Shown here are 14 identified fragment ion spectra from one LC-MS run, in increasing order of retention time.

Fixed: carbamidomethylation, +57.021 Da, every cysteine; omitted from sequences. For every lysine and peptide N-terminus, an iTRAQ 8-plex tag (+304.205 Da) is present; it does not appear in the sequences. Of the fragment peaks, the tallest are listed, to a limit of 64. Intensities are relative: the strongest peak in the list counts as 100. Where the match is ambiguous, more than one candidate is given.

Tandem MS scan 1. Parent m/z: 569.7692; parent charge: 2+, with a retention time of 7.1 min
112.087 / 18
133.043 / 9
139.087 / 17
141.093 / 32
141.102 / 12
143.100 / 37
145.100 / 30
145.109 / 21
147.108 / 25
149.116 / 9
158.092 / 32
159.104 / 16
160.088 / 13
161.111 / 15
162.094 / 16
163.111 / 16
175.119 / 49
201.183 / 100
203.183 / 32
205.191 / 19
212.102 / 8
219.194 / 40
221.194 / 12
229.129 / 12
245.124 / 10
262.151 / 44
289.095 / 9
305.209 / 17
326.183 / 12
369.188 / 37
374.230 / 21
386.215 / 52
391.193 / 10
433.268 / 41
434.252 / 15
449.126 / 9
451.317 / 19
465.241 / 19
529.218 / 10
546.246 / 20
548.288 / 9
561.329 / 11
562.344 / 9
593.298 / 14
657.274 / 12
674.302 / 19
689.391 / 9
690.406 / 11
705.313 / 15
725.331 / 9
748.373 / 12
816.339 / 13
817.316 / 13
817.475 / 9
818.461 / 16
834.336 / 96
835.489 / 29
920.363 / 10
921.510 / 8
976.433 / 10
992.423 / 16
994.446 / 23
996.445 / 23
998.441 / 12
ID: CQCPGGR (good, 95%)
Mods: only the fixed ones
Protein: Laminin subunit alpha-5 (LAMA5, O15230)
Taxon: Homo sapiens
Observed mass: 1137.524 Da
Peak assignments: 112.087 is immonium R-NH3; 133.043 is immonium C(cam); 158.092 is y1-NH3; 175.119 is y1; 212.102 is internal PGG; 369.188 is y4-NH3; 386.215 is y4; 465.241 is b1; 529.218 is y5-NH3; 546.246 is y5; 593.298 is b2; 657.274 is y6-NH3; 674.302 is y6; 725.331 is a3

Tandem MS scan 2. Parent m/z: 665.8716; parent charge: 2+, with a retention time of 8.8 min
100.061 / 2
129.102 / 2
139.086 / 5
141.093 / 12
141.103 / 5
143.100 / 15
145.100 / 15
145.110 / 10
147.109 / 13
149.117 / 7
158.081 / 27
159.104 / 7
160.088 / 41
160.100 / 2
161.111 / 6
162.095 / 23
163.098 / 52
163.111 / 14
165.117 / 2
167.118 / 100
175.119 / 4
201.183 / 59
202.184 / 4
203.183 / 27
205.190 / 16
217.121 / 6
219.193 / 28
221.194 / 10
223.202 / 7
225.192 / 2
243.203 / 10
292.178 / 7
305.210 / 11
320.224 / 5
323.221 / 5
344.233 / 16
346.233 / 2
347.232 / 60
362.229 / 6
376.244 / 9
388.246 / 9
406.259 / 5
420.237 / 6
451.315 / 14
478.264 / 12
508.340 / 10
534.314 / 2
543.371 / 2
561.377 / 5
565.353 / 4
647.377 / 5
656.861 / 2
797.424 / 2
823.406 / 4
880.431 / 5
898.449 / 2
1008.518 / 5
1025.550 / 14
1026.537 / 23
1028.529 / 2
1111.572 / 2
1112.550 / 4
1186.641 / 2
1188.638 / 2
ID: TQSSDGK (good, 90%)
Mods: only the fixed ones
Protein: Plasma kallikrein (KLKB1, P03952)
Taxon: Homo sapiens
Observed mass: 1329.729 Da
Peak assignments: 305.210 is whole tag; 406.259 is b1; 451.315 is y1; 508.340 is y2; 534.314 is b2; 656.861 is precursor-H2O^2; 797.424 is y5; 823.406 is b5; 880.431 is b6

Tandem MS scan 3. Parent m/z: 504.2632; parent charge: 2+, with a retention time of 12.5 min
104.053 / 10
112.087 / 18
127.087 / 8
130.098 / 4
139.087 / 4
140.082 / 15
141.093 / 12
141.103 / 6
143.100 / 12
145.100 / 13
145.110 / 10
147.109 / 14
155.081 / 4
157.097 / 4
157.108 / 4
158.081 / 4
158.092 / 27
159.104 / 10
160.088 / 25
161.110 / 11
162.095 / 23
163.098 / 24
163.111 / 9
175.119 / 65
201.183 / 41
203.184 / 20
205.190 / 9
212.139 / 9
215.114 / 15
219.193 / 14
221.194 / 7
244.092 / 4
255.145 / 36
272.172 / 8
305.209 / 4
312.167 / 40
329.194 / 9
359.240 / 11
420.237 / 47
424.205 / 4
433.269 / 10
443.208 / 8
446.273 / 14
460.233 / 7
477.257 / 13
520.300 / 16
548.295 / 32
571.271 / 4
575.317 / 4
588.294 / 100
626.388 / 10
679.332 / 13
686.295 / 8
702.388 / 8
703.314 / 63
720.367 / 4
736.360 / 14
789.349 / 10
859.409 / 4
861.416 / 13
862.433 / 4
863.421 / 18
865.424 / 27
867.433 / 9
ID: DGAMGPR (firm, 99%)
Mods: only the fixed ones
Observed mass: 1006.512 Da
Peak assignments: 104.053 is immonium M; 112.087 is immonium R-NH3; 127.087 is internal GP-CO; 155.081 is internal GP; 157.108 is y1-H2O; 158.092 is y1-NH3; 175.119 is y1; 255.145 is y2-NH3; 272.172 is y2; 312.167 is y3-NH3; 329.194 is y3; 420.237 is b1; 443.208 is y4-NH3; 460.233 is y4; 477.257 is b2; 520.300 is a3; 548.295 is b3; 571.271 is y6-NH3; 588.294 is y6; 679.332 is b4; 736.360 is b5

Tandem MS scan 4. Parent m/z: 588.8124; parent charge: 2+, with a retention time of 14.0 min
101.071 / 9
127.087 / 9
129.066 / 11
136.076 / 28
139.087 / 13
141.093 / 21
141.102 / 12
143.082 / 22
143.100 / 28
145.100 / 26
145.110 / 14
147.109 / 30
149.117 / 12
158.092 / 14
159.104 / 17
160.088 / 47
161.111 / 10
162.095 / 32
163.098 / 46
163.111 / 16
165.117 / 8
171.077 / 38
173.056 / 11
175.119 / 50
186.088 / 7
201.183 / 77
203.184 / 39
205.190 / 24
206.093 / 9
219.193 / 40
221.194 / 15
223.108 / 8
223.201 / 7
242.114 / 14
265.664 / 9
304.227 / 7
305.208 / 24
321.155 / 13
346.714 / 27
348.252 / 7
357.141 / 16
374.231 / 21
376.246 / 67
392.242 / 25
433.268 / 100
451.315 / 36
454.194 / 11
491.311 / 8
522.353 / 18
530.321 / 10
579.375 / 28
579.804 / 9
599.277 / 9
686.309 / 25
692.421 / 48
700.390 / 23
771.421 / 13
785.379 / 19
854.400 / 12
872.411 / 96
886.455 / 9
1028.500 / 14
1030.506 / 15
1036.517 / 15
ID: SVSSSSYR (good, 90%)
Mods: only the fixed ones
Protein: Vimentin (VIM, P08670)
Taxon: Homo sapiens
Observed mass: 1175.610 Da
Peak assignments: 136.076 is immonium Y; 158.092 is y1-NH3; 175.119 is y1; 321.155 is y2-NH3; 392.242 is b1; 491.311 is b2; 579.804 is precursor-H2O^2; 599.277 is y5; 686.309 is y6; 785.379 is y7

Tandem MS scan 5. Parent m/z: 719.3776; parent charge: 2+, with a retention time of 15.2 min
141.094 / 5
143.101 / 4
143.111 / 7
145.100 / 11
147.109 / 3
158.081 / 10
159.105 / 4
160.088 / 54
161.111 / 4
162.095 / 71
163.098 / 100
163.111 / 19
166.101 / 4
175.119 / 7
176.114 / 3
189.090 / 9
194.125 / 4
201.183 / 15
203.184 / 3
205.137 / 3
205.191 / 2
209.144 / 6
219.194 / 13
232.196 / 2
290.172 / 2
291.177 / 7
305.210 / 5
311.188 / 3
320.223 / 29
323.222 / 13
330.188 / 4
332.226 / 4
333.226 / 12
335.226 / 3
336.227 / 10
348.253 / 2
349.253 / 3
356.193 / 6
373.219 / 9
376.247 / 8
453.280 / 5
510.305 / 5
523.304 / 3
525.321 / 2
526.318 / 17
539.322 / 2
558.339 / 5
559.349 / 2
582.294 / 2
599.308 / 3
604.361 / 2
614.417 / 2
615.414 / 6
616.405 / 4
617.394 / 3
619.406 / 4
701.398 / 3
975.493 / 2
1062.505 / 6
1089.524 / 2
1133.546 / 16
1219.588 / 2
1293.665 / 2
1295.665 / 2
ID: ASSTSTPEPTR (good, 90%)
Mods: only the fixed ones
Protein: Protein enabled homolog (ENAH, Q8N8S7)
Taxon: Homo sapiens
Observed mass: 1436.741 Da
Peak assignments: 175.119 is y1; 305.210 is whole tag; 348.253 is a1; 356.193 is y3-NH3; 373.219 is y3; 376.247 is b1; 582.294 is y5-NH3; 599.308 is y5; 975.493 is y9; 1062.505 is y10

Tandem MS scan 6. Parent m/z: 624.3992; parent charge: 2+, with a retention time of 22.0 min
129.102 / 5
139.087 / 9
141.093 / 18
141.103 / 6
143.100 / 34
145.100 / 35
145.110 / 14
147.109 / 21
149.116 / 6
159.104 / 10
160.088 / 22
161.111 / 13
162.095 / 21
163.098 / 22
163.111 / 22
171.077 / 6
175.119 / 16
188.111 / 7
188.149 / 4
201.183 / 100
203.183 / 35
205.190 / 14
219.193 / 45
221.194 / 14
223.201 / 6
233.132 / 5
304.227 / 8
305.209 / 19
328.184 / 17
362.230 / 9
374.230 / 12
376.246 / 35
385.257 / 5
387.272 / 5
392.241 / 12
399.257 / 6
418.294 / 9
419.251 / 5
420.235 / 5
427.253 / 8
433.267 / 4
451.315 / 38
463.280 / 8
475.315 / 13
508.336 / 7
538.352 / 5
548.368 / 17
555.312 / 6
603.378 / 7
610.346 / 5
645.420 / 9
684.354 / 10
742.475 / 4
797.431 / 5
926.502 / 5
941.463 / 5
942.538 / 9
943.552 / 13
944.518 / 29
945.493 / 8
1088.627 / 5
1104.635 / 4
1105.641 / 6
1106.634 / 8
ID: AGLGPPK (good, 90%)
Mods: only the fixed ones
Protein: Max-binding protein MNT (MNT, Q99583)
Taxon: Homo sapiens
Observed mass: 1246.784 Da
Peak assignments: 305.209 is whole tag; 376.246 is b1; 433.267 is b2; 451.315 is y1; 548.368 is y2; 603.378 is b4; 645.420 is y3

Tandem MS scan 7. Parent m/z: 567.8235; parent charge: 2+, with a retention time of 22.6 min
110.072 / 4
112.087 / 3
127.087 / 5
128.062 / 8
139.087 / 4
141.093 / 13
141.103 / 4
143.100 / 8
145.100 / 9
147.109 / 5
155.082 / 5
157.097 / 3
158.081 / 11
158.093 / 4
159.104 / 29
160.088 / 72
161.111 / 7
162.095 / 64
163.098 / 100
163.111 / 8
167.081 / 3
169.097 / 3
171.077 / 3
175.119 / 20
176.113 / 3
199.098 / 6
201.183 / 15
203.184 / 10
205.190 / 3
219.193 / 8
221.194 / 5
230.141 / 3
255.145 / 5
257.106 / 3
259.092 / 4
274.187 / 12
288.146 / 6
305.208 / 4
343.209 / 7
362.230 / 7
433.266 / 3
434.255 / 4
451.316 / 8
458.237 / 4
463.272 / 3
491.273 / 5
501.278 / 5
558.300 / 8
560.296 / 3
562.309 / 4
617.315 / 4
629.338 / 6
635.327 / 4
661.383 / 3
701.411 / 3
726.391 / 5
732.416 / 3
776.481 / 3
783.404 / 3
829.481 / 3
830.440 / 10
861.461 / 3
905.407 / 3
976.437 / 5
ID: EQVAEVR (good, 90%)
Mods: only the fixed ones
Protein: Apolipoprotein E (APOE, P02649)
Taxon: Homo sapiens
Observed mass: 1133.632 Da
Peak assignments: 112.087 is immonium R-NH3; 158.093 is y1-NH3; 175.119 is y1; 274.187 is y2; 434.255 is b1; 562.309 is b2; 661.383 is b3; 732.416 is b4; 861.461 is b5

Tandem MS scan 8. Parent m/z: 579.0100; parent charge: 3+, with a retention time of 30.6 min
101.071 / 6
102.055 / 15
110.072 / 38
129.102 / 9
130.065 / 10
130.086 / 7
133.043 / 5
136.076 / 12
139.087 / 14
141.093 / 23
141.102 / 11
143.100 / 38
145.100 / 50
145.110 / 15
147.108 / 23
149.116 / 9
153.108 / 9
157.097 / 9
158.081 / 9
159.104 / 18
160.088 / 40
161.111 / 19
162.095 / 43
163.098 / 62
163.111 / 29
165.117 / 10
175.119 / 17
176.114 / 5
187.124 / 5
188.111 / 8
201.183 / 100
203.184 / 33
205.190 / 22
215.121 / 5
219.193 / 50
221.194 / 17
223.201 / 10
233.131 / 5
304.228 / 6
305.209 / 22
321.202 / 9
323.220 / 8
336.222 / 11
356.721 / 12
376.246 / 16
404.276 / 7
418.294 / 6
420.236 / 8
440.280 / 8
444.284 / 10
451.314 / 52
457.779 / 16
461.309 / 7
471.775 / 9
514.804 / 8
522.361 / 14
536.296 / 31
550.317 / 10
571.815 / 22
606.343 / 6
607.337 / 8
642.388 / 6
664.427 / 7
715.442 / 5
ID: RPTPWEAAAK (good, 90%)
Mods: only the fixed ones
Protein: Isoform 2 of Synaptopodin-2 (SYNPO2, Q9UMS6-2)
Taxon: Homo sapiens
Observed mass: 1734.008 Da
Peak assignments: 102.055 is immonium E; 305.209 is whole tag; 321.202 is b3-H2O^2; 451.314 is y1; 461.309 is b1; 471.775 is b5^2; 522.361 is y2; 536.296 is b6^2; 571.815 is b7^2; 607.337 is b8^2; 642.388 is b3-NH3; 664.427 is y4

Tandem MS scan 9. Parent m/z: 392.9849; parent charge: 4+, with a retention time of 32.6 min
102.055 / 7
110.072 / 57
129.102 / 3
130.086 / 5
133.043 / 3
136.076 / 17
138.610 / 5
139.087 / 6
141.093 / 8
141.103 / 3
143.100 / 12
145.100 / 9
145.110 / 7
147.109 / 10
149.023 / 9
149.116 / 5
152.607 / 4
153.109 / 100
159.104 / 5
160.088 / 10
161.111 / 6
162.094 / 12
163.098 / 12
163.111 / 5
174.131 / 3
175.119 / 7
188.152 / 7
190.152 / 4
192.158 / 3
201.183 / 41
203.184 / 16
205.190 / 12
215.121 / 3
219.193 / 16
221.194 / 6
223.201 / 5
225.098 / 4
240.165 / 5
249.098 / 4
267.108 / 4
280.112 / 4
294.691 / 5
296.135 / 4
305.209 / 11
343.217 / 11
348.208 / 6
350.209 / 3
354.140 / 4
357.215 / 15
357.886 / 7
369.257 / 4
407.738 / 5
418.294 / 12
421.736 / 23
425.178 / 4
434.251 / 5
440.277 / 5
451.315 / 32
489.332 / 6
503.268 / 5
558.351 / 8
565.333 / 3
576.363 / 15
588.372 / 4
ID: LASHEYLK (firm, 99%)
Mods: only the fixed ones
Protein: Lactadherin (MFGE8, Q08431)
Taxon: Homo sapiens
Observed mass: 1567.910 Da
Peak assignments: 102.055 is immonium E; 110.072 is immonium H; 136.076 is immonium Y; 296.135 is internal ASH; 305.209 is whole tag; 348.208 is b4-H2O^2; 354.140 is internal SHE; 357.215 is b4^2; 418.294 is b1; 421.736 is b5^2; 425.178 is internal ASHE; 451.315 is y1; 489.332 is b2; 503.268 is b6^2; 558.351 is b3-H2O; 576.363 is b3

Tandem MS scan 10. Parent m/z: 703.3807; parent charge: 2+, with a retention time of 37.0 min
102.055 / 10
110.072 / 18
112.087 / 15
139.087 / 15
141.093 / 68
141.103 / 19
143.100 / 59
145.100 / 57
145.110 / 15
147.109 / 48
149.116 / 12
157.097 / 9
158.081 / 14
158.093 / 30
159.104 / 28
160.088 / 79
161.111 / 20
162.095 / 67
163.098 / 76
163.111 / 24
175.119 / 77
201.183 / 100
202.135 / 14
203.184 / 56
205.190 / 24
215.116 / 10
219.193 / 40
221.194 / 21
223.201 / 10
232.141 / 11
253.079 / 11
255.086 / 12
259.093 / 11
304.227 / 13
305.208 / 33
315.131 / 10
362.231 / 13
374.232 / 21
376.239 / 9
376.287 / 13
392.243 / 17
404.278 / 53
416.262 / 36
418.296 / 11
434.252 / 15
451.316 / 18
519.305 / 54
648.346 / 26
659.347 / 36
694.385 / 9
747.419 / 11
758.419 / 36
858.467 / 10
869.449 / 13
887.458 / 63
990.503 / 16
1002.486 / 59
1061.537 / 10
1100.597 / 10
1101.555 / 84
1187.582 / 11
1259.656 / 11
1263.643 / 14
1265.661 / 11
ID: VDEVGGEALGR (firm, 99%)
Mods: only the fixed ones
Observed mass: 1404.747 Da
Peak assignments: 102.055 is immonium E; 112.087 is immonium R-NH3; 158.093 is y1-NH3; 175.119 is y1; 215.116 is y2-NH3; 232.141 is y2; 315.131 is internal GGEA; 376.287 is a1; 404.278 is b1; 416.262 is y4; 519.305 is b2; 648.346 is b3; 659.347 is y7; 694.385 is precursor-H2O^2; 747.419 is b4; 758.419 is y8; 869.449 is y9-H2O; 887.458 is y9; 990.503 is b7; 1002.486 is y10; 1061.537 is b8

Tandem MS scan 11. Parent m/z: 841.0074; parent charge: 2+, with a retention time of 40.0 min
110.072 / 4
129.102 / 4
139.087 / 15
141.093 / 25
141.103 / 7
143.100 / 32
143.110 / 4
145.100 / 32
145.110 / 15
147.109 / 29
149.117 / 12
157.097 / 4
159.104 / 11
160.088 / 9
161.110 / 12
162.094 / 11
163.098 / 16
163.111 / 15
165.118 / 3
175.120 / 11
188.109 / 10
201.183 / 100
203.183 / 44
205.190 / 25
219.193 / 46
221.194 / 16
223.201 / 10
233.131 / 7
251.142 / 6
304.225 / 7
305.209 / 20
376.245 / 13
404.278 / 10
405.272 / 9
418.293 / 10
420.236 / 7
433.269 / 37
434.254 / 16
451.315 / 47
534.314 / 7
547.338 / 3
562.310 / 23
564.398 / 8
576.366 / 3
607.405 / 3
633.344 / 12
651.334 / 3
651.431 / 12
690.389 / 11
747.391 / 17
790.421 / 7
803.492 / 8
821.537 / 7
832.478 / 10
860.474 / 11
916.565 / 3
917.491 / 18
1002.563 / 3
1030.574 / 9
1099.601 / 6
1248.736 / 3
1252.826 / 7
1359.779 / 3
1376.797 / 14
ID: QEAGGLGISIK (firm, 99%)
Mods: only the fixed ones
Protein: Beta-2-syntrophin (SNTB2, Q13425)
Taxon: Homo sapiens
Observed mass: 1680.000 Da
Peak assignments: 305.209 is whole tag; 405.272 is a1; 433.269 is b1; 451.315 is y1; 534.314 is a2; 562.310 is b2; 564.398 is y2; 633.344 is b3; 651.431 is y3; 747.391 is b5; 821.537 is y5; 832.478 is a6; 860.474 is b6; 917.491 is b7; 1030.574 is b8; 1099.601 is b9-H2O; 1248.736 is y10

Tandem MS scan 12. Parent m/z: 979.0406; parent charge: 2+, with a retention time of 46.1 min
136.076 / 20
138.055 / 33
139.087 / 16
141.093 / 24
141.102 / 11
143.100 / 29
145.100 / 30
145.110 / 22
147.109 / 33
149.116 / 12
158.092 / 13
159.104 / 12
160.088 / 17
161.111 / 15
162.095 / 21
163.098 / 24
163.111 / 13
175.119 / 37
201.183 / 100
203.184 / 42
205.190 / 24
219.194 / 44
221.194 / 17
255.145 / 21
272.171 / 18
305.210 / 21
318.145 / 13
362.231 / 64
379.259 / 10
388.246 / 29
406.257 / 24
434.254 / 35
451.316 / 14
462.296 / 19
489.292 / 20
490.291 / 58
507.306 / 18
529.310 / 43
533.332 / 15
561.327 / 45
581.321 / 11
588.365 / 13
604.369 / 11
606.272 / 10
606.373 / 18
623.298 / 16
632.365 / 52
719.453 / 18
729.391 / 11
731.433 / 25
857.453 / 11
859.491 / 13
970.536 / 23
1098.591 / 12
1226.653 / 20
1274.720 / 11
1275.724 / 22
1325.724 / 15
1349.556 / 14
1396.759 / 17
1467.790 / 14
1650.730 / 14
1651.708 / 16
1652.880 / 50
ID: GQAAVQQLQAEGLSPR (firm, 99%)
Mods: only the fixed ones
Observed mass: 1956.067 Da
Peak assignments: 158.092 is y1-NH3; 175.119 is y1; 255.145 is y2-NH3; 272.171 is y2; 362.231 is b1; 462.296 is a2; 490.291 is b2; 529.310 is y5; 533.332 is a3; 561.327 is b3; 604.369 is a4; 632.365 is b4; 729.391 is y7; 731.433 is b5; 857.453 is y8; 859.491 is b6; 970.536 is y9; 1098.591 is y10; 1226.653 is y11; 1325.724 is y12; 1396.759 is y13; 1467.790 is y14

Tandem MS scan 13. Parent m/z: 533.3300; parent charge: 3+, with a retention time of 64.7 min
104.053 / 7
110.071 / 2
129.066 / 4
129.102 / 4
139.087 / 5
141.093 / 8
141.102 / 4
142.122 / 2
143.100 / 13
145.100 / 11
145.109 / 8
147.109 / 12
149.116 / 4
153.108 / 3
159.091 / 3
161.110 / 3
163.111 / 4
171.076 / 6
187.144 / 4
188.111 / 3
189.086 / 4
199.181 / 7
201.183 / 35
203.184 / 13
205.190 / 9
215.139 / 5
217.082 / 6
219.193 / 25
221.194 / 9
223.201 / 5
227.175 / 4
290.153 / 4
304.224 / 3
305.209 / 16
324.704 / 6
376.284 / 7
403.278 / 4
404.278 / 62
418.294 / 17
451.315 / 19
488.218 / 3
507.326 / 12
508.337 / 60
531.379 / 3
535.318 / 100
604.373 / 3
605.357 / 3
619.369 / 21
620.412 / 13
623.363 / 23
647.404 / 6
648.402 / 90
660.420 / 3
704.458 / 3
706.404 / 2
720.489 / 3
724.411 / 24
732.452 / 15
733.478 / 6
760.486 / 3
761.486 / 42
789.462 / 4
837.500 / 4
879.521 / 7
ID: VMILITDGK (firm, 99%)
Mods: only the fixed ones
Protein: Collagen alpha-1(XII) chain (COL12A1, Q99715)
Taxon: Homo sapiens
Observed mass: 1596.968 Da
Peak assignments: 104.053 is immonium M; 187.144 is internal IT-CO; 189.086 is internal TD-CO; 199.181 is internal IL-CO; 215.139 is internal IT; 217.082 is internal TD; 227.175 is internal IL; 305.209 is whole tag; 376.284 is a1; 404.278 is b1; 451.315 is y1; 507.326 is a2; 508.337 is y2; 535.318 is b2; 605.357 is y3-H2O; 620.412 is a3; 623.363 is y3; 648.402 is b3; 706.404 is y4-H2O; 724.411 is y4; 761.486 is b4; 837.500 is y5
Likely also present: LSNIFVIGK (3+, m/z 533.67): 619.369 is b3; 720.489 is y4; 732.452 is b4; 879.521 is b5

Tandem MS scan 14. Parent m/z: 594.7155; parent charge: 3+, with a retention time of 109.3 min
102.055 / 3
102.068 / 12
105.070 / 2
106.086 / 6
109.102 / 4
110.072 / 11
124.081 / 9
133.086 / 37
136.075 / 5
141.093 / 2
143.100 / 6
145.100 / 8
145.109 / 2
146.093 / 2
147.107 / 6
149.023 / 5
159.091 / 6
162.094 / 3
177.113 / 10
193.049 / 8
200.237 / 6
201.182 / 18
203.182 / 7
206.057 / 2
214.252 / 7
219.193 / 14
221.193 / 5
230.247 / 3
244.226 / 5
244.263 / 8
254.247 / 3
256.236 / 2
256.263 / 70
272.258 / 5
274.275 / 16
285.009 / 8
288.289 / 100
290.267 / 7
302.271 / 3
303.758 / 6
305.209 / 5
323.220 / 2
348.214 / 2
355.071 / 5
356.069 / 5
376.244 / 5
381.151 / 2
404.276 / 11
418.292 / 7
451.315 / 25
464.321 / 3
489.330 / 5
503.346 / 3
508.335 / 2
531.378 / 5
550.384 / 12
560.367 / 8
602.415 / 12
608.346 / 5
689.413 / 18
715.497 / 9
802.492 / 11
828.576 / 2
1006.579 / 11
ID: ALAELFGLLVK (firm, 99%)
Mods: only the fixed ones
Protein: E3 ubiquitin-protein ligase HUWE1 (HUWE1, Q7Z6Z7)
Taxon: Homo sapiens
Observed mass: 1781.125 Da
Peak assignments: 102.055 is immonium E; 305.209 is whole tag; 376.244 is b1; 451.315 is y1; 489.330 is b2; 550.384 is y2; 560.367 is b3; 689.413 is b4; 802.492 is b5; 1006.579 is b7

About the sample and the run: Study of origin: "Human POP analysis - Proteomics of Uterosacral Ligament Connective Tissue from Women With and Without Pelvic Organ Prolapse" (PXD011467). The sample is from Homo sapiens. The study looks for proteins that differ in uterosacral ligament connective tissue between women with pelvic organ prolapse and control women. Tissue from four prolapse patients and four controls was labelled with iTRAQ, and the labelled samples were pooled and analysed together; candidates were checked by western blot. Conditions of this sample: material: uterosacral ligament connective tissue. Protease used: trypsin. These spectra were measured on Q Exactive.